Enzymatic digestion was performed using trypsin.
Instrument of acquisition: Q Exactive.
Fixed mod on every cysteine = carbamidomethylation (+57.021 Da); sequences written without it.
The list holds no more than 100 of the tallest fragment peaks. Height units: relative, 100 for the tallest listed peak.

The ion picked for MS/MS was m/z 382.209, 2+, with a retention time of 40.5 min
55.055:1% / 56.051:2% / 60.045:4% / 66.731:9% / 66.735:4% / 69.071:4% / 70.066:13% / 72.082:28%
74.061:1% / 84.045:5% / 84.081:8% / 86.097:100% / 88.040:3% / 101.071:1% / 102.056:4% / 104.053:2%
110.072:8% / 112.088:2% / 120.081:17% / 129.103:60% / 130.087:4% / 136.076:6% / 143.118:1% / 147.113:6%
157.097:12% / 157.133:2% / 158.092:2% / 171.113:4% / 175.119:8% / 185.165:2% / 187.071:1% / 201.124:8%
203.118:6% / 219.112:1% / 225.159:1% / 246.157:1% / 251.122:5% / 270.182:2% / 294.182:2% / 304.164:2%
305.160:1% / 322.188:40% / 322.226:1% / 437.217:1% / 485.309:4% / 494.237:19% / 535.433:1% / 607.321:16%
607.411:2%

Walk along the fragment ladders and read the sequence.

The 2+ precursor ion, m/z 382.209, has neutral mass 762.403 Da.

y ladder from the C-terminus, baseline water + proton = 19.018:
y1 175.119: +156.101 = R
y2 322.188: +147.069 = F
y3 437.217: +115.029 = D
y4 494.237: +57.020 = G
y5 607.321: +113.084 = L/I
Subtracting the last y ion from MH+: 156.09 = a gap that fits R, or G + V (order open)

b series, N-terminal end first, starting from the mass of a proton (1.007):
b? 157.097: +156.090 = a gap that fits R, or G + V (order open)
b? 270.182: +113.085 = L/I

Reading, N- to C-terminus: <gap 156.090>LGDFR (unresolved stretches are given as masses). L is written for L/I.

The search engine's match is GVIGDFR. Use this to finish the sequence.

- GV: calculated 156.090, observed 156.090
Its calculated mass is 762.402 Da, and the precursor gives 762.403.

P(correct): 99%
What each peak is: y1 +R at 175.119, y2 +F at 322.188, y3 +D at 437.217, y4 +G at 494.237, y5 +I at 607.321, y5(2+) at 304.164, b2 +GV at 157.097, b3 +I at 270.182, y1-17 at 158.092, y2-17 at 305.160, a2 at 129.103, internal-IG-28 at 143.118, internal-IG at 171.113, imm. V at 72.082, imm. L/I at 86.097, imm. D at 88.040, imm. R-17 at 112.088, imm. F at 120.081